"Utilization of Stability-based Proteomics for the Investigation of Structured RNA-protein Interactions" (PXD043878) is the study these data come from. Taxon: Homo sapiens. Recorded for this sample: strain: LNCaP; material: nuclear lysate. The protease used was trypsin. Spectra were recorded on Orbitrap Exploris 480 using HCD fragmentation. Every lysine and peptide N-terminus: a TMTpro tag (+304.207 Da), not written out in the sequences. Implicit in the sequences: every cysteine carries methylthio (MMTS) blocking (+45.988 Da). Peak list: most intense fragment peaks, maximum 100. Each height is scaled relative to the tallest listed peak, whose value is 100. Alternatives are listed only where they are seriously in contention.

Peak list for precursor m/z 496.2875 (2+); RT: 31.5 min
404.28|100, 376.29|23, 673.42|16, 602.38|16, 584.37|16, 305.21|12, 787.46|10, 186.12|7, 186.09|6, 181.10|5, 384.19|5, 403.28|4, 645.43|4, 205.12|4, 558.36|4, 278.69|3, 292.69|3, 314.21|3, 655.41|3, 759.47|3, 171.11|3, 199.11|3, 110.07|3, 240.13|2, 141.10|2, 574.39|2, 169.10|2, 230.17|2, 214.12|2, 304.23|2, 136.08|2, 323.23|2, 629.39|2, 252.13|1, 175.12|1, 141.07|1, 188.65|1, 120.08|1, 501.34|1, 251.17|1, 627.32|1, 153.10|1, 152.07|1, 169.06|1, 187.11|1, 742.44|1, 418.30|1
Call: VPTANVS
Estimated probability: 0.95
Calculated mass: 990.5671 Da
Error: -6.7 ppm
Intensity explained: 83%
Bonds covered: 5 of 6
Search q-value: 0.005
Specificity: one end was not made by the enzyme
Peak identities: 171.11 is internal-PT-CO, 181.10 is internal-PT-H2O, 186.09 is internal-AN, 186.12 is internal-NV-CO, 187.11 is y2-H2O, 199.11 is internal-PT, 205.12 is y2, 214.12 is internal-NV, 305.21 is intact tag, 376.29 is a1, 384.19 is internal-PTAN, 404.28 is b1, 501.34 is b2, 574.39 is a3, 584.37 is b3-H2O, 602.38 is b3, 645.43 is a4, 655.41 is b4-H2O, 673.42 is b4, 759.47 is a5, 787.46 is b5